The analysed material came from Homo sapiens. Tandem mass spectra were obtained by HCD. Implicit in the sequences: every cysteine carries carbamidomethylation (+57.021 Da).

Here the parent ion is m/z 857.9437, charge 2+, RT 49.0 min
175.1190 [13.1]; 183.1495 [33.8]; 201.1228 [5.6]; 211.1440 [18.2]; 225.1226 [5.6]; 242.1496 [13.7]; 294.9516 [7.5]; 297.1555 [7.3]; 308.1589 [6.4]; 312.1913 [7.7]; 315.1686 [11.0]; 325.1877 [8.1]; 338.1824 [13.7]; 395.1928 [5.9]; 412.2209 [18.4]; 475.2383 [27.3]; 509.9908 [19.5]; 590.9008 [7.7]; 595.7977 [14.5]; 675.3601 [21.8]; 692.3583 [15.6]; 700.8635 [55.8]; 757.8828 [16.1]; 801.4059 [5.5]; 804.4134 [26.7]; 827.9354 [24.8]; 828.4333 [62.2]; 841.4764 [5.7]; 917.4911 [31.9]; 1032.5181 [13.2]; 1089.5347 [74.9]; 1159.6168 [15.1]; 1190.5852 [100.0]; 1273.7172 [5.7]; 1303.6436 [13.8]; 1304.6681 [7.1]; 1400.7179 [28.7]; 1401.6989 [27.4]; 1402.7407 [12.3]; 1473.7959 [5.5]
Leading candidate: ISNPITGDLETVHYR [99%]
Modifications: none
Error: +2.5 ppm
Share of listed intensity explained: 72%
Source protein: Prolyl 4-hydroxylase subunit alpha-1 (P4HA1, P13674)
Residues: 365-379
Taxon: Homo sapiens
Neutral mass: 1713.873 Da
Residues the ladder does not order: T11-V12
Matched peaks: {"175.12": "y1", "183.15": "internal-PI-CO", "201.12": "b2", "211.14": "internal-PI", "297.16": "b3-H2O", "312.19": "internal-PIT", "315.17": "b3", "325.19": "internal-NPI", "338.18": "y2", "395.19": "b4-NH3", "412.22": "b4", "475.24": "y3", "595.80": "y10 2+", "675.36": "y5", "692.36": "y12-NH3 2+", "700.86": "y12 2+", "757.88": "y13 2+", "801.41": "y14 2+", "804.41": "y6", "917.49": "y7", "1032.52": "y8", "1089.53": "y9", "1190.59": "y10", "1303.64": "y11", "1400.72": "y12"}